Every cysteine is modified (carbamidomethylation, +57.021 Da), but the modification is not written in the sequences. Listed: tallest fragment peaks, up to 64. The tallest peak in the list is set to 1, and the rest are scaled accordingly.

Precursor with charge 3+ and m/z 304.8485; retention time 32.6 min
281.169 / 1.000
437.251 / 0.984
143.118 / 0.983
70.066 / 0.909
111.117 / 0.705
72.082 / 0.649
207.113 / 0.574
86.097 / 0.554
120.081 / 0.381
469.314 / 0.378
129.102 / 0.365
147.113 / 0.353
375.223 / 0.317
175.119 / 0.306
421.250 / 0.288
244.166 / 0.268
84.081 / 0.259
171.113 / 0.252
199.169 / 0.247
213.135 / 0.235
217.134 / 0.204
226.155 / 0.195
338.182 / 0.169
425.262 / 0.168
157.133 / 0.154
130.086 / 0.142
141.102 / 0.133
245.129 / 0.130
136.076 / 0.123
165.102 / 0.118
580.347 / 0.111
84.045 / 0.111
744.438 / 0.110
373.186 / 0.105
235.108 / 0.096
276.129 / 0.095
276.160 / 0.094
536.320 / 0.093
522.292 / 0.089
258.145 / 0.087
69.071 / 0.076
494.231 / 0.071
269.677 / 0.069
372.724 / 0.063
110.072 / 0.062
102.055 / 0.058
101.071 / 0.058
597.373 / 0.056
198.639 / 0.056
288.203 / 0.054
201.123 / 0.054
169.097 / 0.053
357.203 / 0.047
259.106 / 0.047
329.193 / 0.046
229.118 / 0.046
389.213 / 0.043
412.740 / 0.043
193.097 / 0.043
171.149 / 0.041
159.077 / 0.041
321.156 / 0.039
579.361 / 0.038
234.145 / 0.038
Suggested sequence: APFQPKPK
How sure: 0.99
PTMs: none
Molecular formula: C44H69N11O10
Precursor mass error: +0.9 ppm
Intensity explained: 39%
Cleavages seen: 6 of 7
Taxon: Homo sapiens
Neutral mass: 911.524 Da
Explained peaks:
y1: 147.113
y2: 244.166
y4: 469.314
y5: 597.373
y6: 744.438
y6^2+: 372.724
y7^2+: 421.250
y7^3+: 281.169
b2: 169.097
y1-H2O: 129.102
y1-NH3: 130.086
y2-H2O: 226.155
y5-NH3: 580.347
y7-NH3^2+: 412.740
a2: 141.102
internal PFQ: 373.186
immonium P: 70.066
immonium Q-NH3: 84.045
immonium K-NH3: 84.081
immonium Q: 101.071
immonium F: 120.081

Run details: Species sampled: Homo sapiens. Conditions of this sample: material: glioblastoma cell line cells. Spectra were acquired by HCD fragmentation.